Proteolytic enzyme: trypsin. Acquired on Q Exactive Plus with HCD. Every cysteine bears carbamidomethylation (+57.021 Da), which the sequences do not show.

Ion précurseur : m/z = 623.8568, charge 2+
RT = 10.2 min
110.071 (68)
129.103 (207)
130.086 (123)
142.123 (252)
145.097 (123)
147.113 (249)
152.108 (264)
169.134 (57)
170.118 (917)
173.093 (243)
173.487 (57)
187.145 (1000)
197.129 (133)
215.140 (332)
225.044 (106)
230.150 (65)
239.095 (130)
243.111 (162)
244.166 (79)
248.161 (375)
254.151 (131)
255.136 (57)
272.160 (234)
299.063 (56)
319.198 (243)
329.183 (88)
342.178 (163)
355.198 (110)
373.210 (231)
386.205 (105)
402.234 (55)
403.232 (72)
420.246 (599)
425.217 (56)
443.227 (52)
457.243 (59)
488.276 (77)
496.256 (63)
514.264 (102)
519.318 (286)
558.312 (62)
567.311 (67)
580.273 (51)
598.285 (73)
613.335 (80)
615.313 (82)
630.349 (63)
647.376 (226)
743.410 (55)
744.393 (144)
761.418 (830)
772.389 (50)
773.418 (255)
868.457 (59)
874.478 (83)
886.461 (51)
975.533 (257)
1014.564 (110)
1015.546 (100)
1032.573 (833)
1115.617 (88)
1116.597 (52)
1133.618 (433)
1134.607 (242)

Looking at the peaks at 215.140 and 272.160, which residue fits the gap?
Spacing 57.020 -> glycine (G), residue mass 57.021.

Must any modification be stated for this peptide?
Yes - hydroxyisobutyrylation on K4.

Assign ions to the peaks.
147.113 -> y1 +K; 248.161 -> y2 +T; 319.198 -> y3 +A; 420.246 -> y4 +T; 519.318 -> y5 +V; 647.376 -> y6 +Q; 761.418 -> y7 +N; 488.276 -> y8++ +K[hydroxyisobutyryl]; 1032.573 -> y9 +G; 1133.618 -> y10 +T; 567.311 -> y10++; 215.140 -> b2 +IT; 272.160 -> b3 +G; 129.103 -> y1-H2O; 130.086 -> y1-NH3; 230.150 -> y2-H2O; 402.234 -> y4-H2O; 630.349 -> y6-NH3; 743.410 -> y7-H2O; 744.393 -> y7-NH3; 1014.564 -> y9-H2O; 1015.546 -> y9-NH3; 1115.617 -> y10-H2O; 1116.597 -> y10-NH3; 558.312 -> y10-H2O++; 197.129 -> b2-H2O; 254.151 -> b3-H2O; 187.145 -> a2; 244.166 -> a3; 145.097 -> TA-CO internal; 173.093 -> TA internal; 243.111 -> NQ internal; 329.183 -> K[hydroxyisobutyryl]N internal; 342.178 -> NQV internal; 355.198 -> TGK[hydroxyisobutyryl]-H2O internal; 373.210 -> TGK[hydroxyisobutyryl] internal; 386.205 -> GK[hydroxyisobutyryl]N internal; 443.227 -> NQVT internal; 457.243 -> K[hydroxyisobutyryl]NQ internal; 514.264 -> GK[hydroxyisobutyryl]NQ internal

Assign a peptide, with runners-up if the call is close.
ITGK[hydroxyisobutyryl]NQVTATK (confidence 0.90)